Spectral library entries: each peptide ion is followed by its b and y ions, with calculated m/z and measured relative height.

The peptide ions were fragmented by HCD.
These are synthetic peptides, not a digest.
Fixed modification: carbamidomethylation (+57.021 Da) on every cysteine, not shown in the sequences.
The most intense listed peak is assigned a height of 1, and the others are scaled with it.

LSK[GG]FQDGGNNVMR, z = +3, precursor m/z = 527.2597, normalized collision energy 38
175.119 ... 0.900 (y1) / 201.123 ... 0.240 (b2) / 203.118 ... 0.040 (y3++)
222.134 ... 0.060 (b3++) / 306.159 ... 0.750 (y2) / 405.228 ... 0.380 (y3)
443.261 ... 0.160 (b3) / 519.271 ... 0.630 (y4) / 590.330 ... 0.070 (b4)
633.314 ... 0.440 (y5) / 690.335 ... 0.490 (y6) / 747.357 ... 1.000 (y7)
862.384 ... 0.750 (y8) / 990.442 ... 0.300 (y9) / 1137.511 ... 0.340 (y10)

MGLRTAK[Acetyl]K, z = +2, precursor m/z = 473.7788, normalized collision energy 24
147.113 ... 0.540 (y1) / 189.069 ... 0.070 (b2) / 317.218 ... 0.170 (y2)
379.748 ... 0.060 (y6++) / 400.726 ... 0.250 (b7++) / 408.259 ... 0.210 (y7++)
458.254 ... 0.090 (b4) / 489.303 ... 0.090 (y4) / 559.302 ... 0.050 (b5)
630.339 ... 0.240 (b6) / 645.404 ... 0.050 (y5) / 758.488 ... 0.060 (y6)
800.445 ... 1.000 (b7) / 815.510 ... 0.210 (y7)

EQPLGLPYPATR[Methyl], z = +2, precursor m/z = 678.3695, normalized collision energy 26
258.108 ... 0.150 (b2) / 355.161 ... 0.010 (b3) / 359.698 ... 0.010 (y6++)
458.272 ... 0.050 (y4) / 468.245 ... 0.020 (b4) / 525.267 ... 0.030 (b5)
549.819 ... 0.760 (y10++) / 621.336 ... 0.030 (y5) / 638.351 ... 0.130 (b6)
718.388 ... 1.000 (y6) / 831.472 ... 0.070 (y7) / 888.494 ... 0.260 (y8)
1001.578 ... 0.030 (y9) / 1098.631 ... 0.370 (y10)